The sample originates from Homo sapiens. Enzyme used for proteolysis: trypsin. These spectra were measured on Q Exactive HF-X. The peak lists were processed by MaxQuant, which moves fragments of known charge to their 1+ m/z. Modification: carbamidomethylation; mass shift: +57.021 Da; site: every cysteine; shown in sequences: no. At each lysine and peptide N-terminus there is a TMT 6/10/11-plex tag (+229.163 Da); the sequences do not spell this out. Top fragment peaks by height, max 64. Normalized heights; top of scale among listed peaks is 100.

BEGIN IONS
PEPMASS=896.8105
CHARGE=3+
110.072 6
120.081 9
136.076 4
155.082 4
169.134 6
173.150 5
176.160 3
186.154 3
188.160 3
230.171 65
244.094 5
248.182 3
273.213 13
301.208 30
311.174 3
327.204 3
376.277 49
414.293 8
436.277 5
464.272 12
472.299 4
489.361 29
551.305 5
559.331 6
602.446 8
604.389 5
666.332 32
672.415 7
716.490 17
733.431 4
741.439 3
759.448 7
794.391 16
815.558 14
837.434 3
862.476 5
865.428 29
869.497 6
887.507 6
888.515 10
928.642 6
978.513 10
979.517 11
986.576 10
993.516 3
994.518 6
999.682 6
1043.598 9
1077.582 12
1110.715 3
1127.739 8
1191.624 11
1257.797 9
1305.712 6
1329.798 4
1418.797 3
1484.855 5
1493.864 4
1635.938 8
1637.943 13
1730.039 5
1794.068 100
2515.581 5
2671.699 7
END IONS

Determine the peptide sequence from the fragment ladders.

Precursor m/z 896.8105 at 3+ works out to 2687.410 Da neutral mass.

Beginning at water plus a proton (19.018), read the y ions from the C-terminus:
y1 376.277: +357.259 = K(+229.16)
y2 489.361: +113.084 = L/I
y3 604.389: +115.028 = D
y4 733.431: +129.042 = E
y5 862.476: +129.045 = E
y6 993.516: +131.040 = M
The last y ion falls 1694.90 short of MH+, which corresponds to an unread stretch

The b series goes from the N-terminus, and its starting value is a proton (1.007):
b2 472.299: +471.292 = possibly E + L/I, after taking off the terminal +229.16 (order not shown)
b3 559.331: +87.032 = S
b4 672.415: +113.084 = L/I
b5 759.448: +87.033 = S
b6 887.507: +128.059 = Q
b7 986.576: +99.069 = V
b8 1043.598: +57.022 = G

Across the two ladders, b 1043.598 to the complement of y 993.516: 652.31 = an unread stretch

Sequence with mass gaps: (471.292 Da)SLSQVG(652.31 Da)MEEDLK. L is written for L/I.

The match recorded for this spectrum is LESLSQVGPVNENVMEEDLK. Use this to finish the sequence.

[+229.1629]-LE weighs 471.290, for the gap of 471.292.
PVNENV weighs 652.318, for the gap of 652.31.
The peptide's calculated mass is 2687.409 Da.

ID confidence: firm
Assignments: tag ion at 230.17, int PVN at 311.17, y1 at 376.28, b2 at 472.30, y2 at 489.36, b3 at 559.33, y3 at 604.39, b4 at 672.42, y4 at 733.43, b5-H2O at 741.44, b5 at 759.45, y5 at 862.48, b6-H2O at 869.50, b6 at 887.51, b7 at 986.58, y6 at 993.52, b8 at 1043.60